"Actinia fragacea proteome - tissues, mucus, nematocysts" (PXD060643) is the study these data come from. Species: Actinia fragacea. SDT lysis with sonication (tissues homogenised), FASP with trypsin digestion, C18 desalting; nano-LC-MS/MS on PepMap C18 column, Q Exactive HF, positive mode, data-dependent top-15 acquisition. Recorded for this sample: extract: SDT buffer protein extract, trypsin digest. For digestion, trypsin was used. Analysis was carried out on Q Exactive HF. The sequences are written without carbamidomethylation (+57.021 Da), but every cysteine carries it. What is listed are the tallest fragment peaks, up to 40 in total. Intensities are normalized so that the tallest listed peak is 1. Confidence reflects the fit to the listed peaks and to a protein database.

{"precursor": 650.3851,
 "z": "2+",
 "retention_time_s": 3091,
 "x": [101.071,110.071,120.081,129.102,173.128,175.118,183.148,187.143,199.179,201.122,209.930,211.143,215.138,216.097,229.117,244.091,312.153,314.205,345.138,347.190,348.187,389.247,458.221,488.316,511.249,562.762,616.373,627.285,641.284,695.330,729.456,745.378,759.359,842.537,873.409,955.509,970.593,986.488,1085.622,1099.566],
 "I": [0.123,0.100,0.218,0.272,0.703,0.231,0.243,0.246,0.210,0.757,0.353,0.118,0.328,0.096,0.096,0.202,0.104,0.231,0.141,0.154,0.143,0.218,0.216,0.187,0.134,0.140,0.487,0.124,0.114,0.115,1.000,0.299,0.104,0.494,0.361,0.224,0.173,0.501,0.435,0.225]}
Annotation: y(1)+ +R (175.118), y(3)+ +TI (389.247), y(4)+ +V (488.316), y(5)+ +Q (616.373), y(6)+ +I (729.456), y(7)+ +I (842.537), y(8)+ +Q (970.593), y(9)+ +D (1085.622), b(2)+ +LT (215.138), b(4)+ +DQ (458.221), b(3)-H2O+ (312.153), a(2)+ (187.143), VTI internal (314.205), TDQ internal (345.138), imm Q (101.071)
Top candidate: LTDQIIQVTIR
ID confidence: confident
Alternative assignments: none
Modifications: none; Monoisotopic mass: 1298.7558 Da; Precursor mass error: -0.1 ppm; Explained intensity: 43%; Bond coverage: 8 of 10; Source protein: Nesprin-1-like (LOC116308019, A0A6P8J3K3); Protein positions: 290-300; Precursor neutral mass: 1298.756 Da; Cleavage: one end was not made by the enzyme